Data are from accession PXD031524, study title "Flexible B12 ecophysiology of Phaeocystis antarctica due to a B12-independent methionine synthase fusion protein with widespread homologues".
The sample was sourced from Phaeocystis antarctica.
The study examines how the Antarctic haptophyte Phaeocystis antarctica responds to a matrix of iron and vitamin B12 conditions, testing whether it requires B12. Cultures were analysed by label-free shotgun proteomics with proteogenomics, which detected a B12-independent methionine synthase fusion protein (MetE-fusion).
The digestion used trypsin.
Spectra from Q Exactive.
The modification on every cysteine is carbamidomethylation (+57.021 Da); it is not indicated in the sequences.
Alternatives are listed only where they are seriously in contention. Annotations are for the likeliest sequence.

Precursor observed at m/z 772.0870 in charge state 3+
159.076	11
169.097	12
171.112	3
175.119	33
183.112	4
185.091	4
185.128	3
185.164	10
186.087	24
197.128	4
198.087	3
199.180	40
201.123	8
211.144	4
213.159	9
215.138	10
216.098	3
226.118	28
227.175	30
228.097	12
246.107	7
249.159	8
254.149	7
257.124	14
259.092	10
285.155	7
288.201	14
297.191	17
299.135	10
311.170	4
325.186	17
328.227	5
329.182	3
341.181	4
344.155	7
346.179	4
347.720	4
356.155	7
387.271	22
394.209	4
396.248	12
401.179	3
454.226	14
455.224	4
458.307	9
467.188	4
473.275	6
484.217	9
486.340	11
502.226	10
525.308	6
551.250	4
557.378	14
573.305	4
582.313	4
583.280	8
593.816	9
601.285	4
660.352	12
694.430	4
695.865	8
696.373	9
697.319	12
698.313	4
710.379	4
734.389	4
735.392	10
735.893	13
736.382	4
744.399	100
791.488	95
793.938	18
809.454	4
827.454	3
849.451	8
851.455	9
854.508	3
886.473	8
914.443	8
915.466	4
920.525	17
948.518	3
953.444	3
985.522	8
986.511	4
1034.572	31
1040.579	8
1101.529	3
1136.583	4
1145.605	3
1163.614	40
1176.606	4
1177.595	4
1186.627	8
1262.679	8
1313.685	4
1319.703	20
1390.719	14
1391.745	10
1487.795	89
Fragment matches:
ion	m/z
y1 +R	175.119
y2 +L	288.201
y3 +V	387.271
y4 +V	486.340
y5 +A	557.378
y6 +H	694.430
y6++	347.720
y7 +P	791.488
y7++	396.248
y8 +E	920.525
y9 +N	1034.572
y10 +E	1163.614
y10++	582.313
y11 +V	1262.679
y12 +G	1319.703
y12++	660.352
y13 +A	1390.719
y13++	695.865
y14 +P	1487.795
y14++	744.399
y15++ +V	793.938
y17++ +GQ	886.473
y22+++	734.389
b2 +LL	227.175
b3 +T	328.227
b9	827.454
y10-H2O	1145.605
y10-H2O++	573.305
y14-H2O++	735.392
y14-NH3++	735.893
y16-NH3++	849.451
y20-NH3++	985.522
b6-H2O	525.308
b8-H2O	710.379
b9-H2O	809.454
a2	199.180
internal-TG	159.076
internal-PA	169.097
internal-AV	171.112
internal-VL-CO	185.164
internal-GQ	186.087
internal-VP	197.128
internal-GSA-H2O	198.087
internal-VL	213.159
internal-LT	215.138
internal-GSA	216.098
internal-PAG	226.118
internal-TGS-H2O	228.097
internal-TGS	246.107
internal-AGQ	257.124
internal-GQV	285.155
internal-QVP	325.186
internal-SAGQ	344.155
internal-PAGVE	454.226
Best match: LLTGSAGQVPAGVENEPHAVVLR
How sure: 99%
Competing matches: -
Modifications: none
Formula: C101H168N30O32
Precursor mass error: -2.1 ppm
Bond coverage: 19 of 22
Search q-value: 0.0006
Protein: Phosphoglycerate dehydrogenase (PANT1444_LOCUS9812, A0A7S0ELT1)
Neutral mass: 2313.239 Da
Order taken from the database: G4-A6, G7-Q8